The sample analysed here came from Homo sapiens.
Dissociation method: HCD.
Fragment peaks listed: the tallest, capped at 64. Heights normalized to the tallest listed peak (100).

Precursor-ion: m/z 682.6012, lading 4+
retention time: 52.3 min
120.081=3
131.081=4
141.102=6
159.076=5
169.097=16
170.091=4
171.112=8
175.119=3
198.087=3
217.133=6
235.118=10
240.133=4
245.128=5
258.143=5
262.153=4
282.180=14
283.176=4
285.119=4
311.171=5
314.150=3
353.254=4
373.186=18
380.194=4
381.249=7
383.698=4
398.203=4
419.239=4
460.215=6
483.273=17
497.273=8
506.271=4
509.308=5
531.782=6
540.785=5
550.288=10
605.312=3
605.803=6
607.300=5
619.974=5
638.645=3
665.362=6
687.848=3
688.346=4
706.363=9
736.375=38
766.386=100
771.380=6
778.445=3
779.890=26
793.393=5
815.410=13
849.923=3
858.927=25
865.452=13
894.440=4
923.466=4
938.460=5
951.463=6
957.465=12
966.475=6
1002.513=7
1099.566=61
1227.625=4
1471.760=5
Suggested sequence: PAIVQSSLGSASASPFQPHVPYSPFR - very high
Chemical formula: C125H187N33O36
Theoretical neutral mass: 2726.3816 Da
Precursor error: -2.2 ppm
Matched intensity: 82%
Source protein: Protein LSM14 homolog B (LSM14B, Q9BX40)
Fragment assignments:
120.081=3 immonium F
131.081=4 internal-SA-CO
141.102=6 a2
159.076=5 internal-SA
169.097=16 b2
170.091=4 unknown
171.112=8 internal-LG
175.119=3 y1
198.087=3 unknown
217.133=6 unknown
235.118=10 internal-PH
240.133=4 internal-SLG-H2O
245.128=5 y4-NH3 2+
258.143=5 internal-SLG
262.153=4 unknown
282.180=14 b3
283.176=4 unknown
285.119=4 unknown
311.171=5 unknown
314.150=3 unknown
353.254=4 a4
373.186=18 internal-PFQ
380.194=4 unknown
381.249=7 b4
383.698=4 y6 2+
398.203=4 unknown
419.239=4 y3
460.215=6 internal-SPFQ
483.273=17 unknown
497.273=8 unknown
506.271=4 y4
509.308=5 b5
531.782=6 unknown
540.785=5 unknown
550.288=10 y9 2+
605.312=3 y10-H2O 2+
605.803=6 y10-NH3 2+
607.300=5 internal-PFQPH
619.974=5 unknown
638.645=3 unknown
665.362=6 b7-H2O
687.848=3 y11 2+
688.346=4 y11 2+ isotope
706.363=9 internal-PFQPHV
736.375=38 y12 2+
766.386=100 y6
771.380=6 y13-NH3 2+
778.445=3 b8-H2O
779.890=26 y13 2+
793.393=5 unknown
815.410=13 y14 2+
849.923=3 y15-H2O 2+
858.927=25 y15 2+
865.452=13 y7
894.440=4 y16 2+
923.466=4 unknown
938.460=5 unknown
951.463=6 unknown
957.465=12 y18-H2O 2+
966.475=6 y18 2+
1002.513=7 y8
1099.566=61 y9
1227.625=4 y10
1471.760=5 unknown